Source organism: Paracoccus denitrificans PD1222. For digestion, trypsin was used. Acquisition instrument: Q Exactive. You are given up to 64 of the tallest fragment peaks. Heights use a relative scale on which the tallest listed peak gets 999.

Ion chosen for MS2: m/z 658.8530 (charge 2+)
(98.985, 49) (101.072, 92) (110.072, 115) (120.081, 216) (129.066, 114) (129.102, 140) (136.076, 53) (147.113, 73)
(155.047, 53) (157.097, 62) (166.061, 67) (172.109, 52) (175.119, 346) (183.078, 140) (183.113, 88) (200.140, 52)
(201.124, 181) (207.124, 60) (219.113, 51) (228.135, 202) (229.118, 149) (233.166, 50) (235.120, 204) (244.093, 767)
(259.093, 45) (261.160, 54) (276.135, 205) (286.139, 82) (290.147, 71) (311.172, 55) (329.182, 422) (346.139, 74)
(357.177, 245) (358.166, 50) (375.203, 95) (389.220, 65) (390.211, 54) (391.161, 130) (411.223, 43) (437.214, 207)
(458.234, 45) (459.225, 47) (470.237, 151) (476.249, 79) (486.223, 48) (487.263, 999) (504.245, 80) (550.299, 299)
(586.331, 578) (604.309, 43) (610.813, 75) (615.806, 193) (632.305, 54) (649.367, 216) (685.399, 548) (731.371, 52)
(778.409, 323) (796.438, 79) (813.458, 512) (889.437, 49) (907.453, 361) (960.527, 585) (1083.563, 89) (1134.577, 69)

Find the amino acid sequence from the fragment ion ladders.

The neutral mass calculated from the precursor m/z 658.8530 and charge 2+ is 1315.691 Da.

Reading the y ions from the C-terminus, with water plus a proton (19.018) as the start:
y1 175.119: +156.101 = R
y3 390.211: +215.092 = a gap that could be N + T, or Q + S
y4 487.263: +97.052 = P
y5 586.331: +99.068 = V
y6 685.399: +99.068 = V
y7 813.458: +128.059 = Q
y8 960.527: +147.069 = F
From the last y ion up to MH+: 356.17 = an unassigned stretch

Start at 1.007 (a proton) and follow the b series from the N-terminus:
b ion 129.066: +128.059 = a gap that could be Q, or A + G
b ion 244.093: +115.027 = D
b ion 357.177: +113.084 = L/I
b ion 504.245: +147.068 = F
b ion 632.305: +128.060 = Q
b ion 731.371: +99.066 = V

That gives <128.059>DLFQVVP<215.092>R; these steps do not settle the rest. Read L as L or I.

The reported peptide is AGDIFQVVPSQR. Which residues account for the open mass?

128.059: AG, 128.059 by calculation
215.092: SQ, 215.091 by calculation
Calculated mass 1315.688 Da; observed 1315.691 Da.

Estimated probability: 99%
Annotation:
101.07: a2
120.08: F immonium
129.07: b2
175.12: y1
200.14: int. QV-CO
201.12: int. DI-CO
228.14: int. QV
229.12: int. DI
233.17: int. IF-CO
244.09: b3
261.16: int. IF
276.14: int. FQ
286.14: int. GDI
329.18: a4
357.18: b4
375.20: int. FQV
389.22: int. IFQ
390.21: y3
470.24: y4-NH3
476.25: a5
487.26: y4
504.25: b5
586.33: y5
604.31: a6
632.31: b6
685.40: y6
731.37: b7
796.44: y7-NH3
813.46: y7
960.53: y8